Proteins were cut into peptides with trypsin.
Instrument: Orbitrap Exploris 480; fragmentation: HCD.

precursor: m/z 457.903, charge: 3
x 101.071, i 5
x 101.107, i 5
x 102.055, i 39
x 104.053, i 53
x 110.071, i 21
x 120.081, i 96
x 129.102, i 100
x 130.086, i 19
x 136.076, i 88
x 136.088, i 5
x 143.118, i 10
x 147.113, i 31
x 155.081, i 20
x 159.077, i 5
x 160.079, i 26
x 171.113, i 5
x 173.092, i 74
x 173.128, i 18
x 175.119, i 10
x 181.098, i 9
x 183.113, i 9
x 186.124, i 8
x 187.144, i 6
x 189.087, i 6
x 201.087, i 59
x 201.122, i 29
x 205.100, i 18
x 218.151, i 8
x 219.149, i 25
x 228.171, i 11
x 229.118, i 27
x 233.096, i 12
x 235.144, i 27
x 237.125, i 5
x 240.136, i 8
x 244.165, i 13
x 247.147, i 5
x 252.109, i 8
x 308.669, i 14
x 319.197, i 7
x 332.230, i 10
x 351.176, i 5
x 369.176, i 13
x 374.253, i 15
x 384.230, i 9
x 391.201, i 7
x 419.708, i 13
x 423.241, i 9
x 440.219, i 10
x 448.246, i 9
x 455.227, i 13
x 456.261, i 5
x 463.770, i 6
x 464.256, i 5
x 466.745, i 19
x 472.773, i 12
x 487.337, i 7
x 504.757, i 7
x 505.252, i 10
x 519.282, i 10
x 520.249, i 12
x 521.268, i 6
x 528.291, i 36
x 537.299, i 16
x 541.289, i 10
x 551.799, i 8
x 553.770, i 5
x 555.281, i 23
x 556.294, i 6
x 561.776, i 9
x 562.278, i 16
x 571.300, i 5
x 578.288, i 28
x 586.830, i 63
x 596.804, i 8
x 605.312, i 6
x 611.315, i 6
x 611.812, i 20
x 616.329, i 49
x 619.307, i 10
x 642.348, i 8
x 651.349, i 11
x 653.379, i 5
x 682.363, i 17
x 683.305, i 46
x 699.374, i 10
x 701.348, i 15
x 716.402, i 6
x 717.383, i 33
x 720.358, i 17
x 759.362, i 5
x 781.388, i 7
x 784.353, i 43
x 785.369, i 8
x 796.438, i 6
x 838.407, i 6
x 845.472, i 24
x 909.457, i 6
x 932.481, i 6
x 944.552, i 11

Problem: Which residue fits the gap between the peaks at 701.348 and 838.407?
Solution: It works out to 137.059, which fits histidine (H) (residue mass 137.059).

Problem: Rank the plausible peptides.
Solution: YVTVAHGGHGAFR
Probability: 0.99
Next best: none close

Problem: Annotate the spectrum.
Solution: imm(H) (110.071), imm(F) (120.081), imm(Y) (136.076), y1 (175.119), a2 (235.144), y7^2 (351.176), y8^2 (419.708), y9^2 (455.227), y10^2 (504.757), y11^2 (555.281), y7 (701.348), y8 (838.407), y9 (909.457)
Likely co-fragmented peptide: AEVEVKTPAETAK, 3+, precursor 458.25. Ions: y1 (147.113), b2 (201.087), y2 (218.151), y3 (319.197), y6 (616.329), y7 (717.383), y8 (845.472)